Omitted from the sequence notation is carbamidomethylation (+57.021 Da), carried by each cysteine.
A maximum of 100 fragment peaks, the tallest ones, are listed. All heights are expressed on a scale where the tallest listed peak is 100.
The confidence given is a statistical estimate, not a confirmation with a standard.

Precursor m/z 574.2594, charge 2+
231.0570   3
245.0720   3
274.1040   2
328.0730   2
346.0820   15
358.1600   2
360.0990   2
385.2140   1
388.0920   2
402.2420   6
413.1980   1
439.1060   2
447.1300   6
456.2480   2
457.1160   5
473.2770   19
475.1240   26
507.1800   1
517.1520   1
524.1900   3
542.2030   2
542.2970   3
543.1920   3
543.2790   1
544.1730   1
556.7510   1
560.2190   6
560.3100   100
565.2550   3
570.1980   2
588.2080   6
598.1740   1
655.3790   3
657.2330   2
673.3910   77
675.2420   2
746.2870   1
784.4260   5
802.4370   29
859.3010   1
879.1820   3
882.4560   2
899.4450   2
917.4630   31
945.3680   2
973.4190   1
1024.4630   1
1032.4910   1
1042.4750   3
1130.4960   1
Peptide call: DDDELSANIR [99%]
Error: -9.6 ppm | Matched intensity: 89% | Backbone bonds with an ion: 8 of 9 | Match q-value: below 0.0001 | Protein match: Mitochondrial glyco protein (PDIGIT_LOCUS12127, A0A9W4XSG3) | Measured neutral mass: 1146.504 Da | Order not fixed by the main ion series: N8-I9
Ions assigned: y5+ = 560.3100, y6+ = 673.3910, y8+ = 917.4630, y7+ = 802.4370, b4+ = 475.1240, y4+ = 473.2770, b3+ = 346.0820, a4+ = 447.1300, b5+ = 588.2080, y3+ = 402.2420, b4-H2O+ = 457.1160, y7-H2O+ = 784.4260, b2+ = 231.0570, y6-H2O+ = 655.3790, parent-H2O++ = 565.2550, y5-H2O+ = 542.2970, int DDE = 360.0990, b3-H2O+ = 328.0730, b6-H2O+ = 657.2330, b6+ = 675.2420, int DEL = 358.1600, y8-H2O+ = 899.4450, b5-H2O+ = 570.1980, y4-NH3+ = 456.2480, y3-NH3+ = 385.2140, y9+ = 1032.4910, b7+ = 746.2870, y5-NH3+ = 543.2790, b9+ = 973.4190

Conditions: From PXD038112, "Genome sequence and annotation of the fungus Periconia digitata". Organism(s): Periconia digitata. The sample: strain: Y3 (CNCM I-4278); material: mycelium. Proteins were subjected to digestion with trypsin. Instrument of acquisition: timsTOF Pro.